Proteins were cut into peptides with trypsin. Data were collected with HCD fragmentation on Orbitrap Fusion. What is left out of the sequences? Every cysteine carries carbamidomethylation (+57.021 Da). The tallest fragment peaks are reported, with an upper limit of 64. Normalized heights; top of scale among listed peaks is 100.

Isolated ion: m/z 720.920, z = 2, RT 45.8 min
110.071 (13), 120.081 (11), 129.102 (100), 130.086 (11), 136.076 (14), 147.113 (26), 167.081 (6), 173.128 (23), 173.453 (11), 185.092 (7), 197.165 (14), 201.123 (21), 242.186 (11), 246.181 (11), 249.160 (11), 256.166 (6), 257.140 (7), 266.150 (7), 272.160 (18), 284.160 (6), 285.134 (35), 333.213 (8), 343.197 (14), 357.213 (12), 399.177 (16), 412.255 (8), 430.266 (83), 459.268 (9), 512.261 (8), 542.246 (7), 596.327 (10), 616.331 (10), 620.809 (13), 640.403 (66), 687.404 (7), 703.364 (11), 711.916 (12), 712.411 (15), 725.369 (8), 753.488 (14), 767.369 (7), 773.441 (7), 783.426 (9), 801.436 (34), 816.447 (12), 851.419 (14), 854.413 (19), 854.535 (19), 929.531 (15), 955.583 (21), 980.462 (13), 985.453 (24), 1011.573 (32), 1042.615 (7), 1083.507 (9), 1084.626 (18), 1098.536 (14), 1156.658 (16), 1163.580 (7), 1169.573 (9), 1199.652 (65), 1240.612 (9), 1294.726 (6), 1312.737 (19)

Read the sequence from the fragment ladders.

With a charge of 2+, the precursor at m/z 720.920 amounts to 1439.825 Da as a neutral molecule.

y fragments, read from the C-terminus, starting with one water and one proton (19.018):
y1 147.113: +128.095 = K
y2 246.181: +99.068 = V
y3 333.213: +87.032 = S
y4 430.266: +97.053 = P
y6 640.403: +210.137 = tentatively L/I + P, order unknown
y7 753.488: +113.085 = L/I
y8 854.535: +101.047 = T
y9 955.583: +101.048 = T
y10 1084.626: +129.043 = E
y11 1199.652: +115.026 = D
y12 1312.737: +113.085 = L/I
The last y ion falls 128.10 short of MH+, which corresponds to K

b series (read from the N-terminus; start 1.007, a proton):
b2 242.186: +241.179 = tentatively K + L/I, order unknown
b3 357.213: +115.027 = D
b(n) 801.436: +444.223 = residues not identified by this step
b(n) 1011.573: +210.137 = tentatively L/I + P, order unknown
b(n) 1294.726: +283.153 = residues not identified by this step
How far from the last b ion to MH+ minus water? 128.10 = K

The steps fix KLDETTL[210.137 Da]PSVK, where a mass stands for residues that they leave open. Mass does not tell L from I, so L stands for either.

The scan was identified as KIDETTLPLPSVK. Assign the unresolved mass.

210.137 Da is PL, whose residues add up to 210.137.
Whole peptide: calculated 1439.824 Da, measured 1439.825.

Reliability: 0.99
What each peak is:
147.113 → y1
246.181 → y2
333.213 → y3
430.266 → y4
640.403 → y6
753.488 → y7
854.535 → y8
955.583 → y9
1084.626 → y10
1199.652 → y11
1312.737 → y12
242.186 → b2
357.213 → b3
801.436 → b7
1011.573 → b9
1294.726 → b12
129.102 → y1-H2O
130.086 → y1-NH3
412.255 → y4-H2O
783.426 → b7-H2O
773.441 → a7
711.916 → precursor-H2O++
712.411 → precursor-NH3++
167.081 → internal-PS-H2O
185.092 → internal-PS
266.150 → internal-PSV-H2O
284.160 → internal-PSV
Likely also present: DTTAHIQTTNVETTEELMK (3+), giving b7 767.369, y7 851.419, y8 980.462, b10 1083.507